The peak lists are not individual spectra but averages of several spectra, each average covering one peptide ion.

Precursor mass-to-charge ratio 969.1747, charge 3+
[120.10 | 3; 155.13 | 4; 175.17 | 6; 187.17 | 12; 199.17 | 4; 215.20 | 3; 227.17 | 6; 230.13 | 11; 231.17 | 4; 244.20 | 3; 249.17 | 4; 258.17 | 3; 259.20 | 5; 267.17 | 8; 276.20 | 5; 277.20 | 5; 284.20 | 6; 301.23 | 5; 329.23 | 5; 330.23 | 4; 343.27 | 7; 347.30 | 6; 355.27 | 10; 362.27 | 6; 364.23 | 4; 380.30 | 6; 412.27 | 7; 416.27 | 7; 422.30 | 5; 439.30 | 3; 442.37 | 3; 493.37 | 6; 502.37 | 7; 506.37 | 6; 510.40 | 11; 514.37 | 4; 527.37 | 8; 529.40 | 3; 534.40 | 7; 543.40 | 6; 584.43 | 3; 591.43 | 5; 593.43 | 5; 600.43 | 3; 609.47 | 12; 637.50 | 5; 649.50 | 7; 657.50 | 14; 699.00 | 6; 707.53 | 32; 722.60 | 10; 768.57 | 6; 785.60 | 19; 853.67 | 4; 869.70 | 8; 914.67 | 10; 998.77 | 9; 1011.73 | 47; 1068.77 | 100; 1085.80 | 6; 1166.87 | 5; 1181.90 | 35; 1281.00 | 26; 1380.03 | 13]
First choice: TIKHELFESVNDIVVLGPEQFYATR
Estimated probability: 99%
Close rivals: nothing close
Modifications: none; Chemical formula: C133H205N33O40; Intensity explained: 56%; Bond coverage: 16 of 24; Taxon: Rattus norvegicus
Interpreted peaks: b2+ at 215.20 | y3+ at 347.30 | y4+ at 510.40 | b5+ at 609.47 | y5+ at 657.50 | b12++ at 707.53 | b6+ at 722.60 | y6-NH3+ at 768.57 | y6+ at 785.60 | b7+ at 869.70 | y7+ at 914.67 | b8+ at 998.77 | y8+ at 1011.73 | y9+ at 1068.77 | b9+ at 1085.80 | b10-H2O+ at 1166.87 | y10+ at 1181.90 | y12+ at 1380.03

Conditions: Source organism: Rattus norvegicus. How were the ions fragmented? By CID. Fragment masses are of low resolution, good to about 0.5 m/z.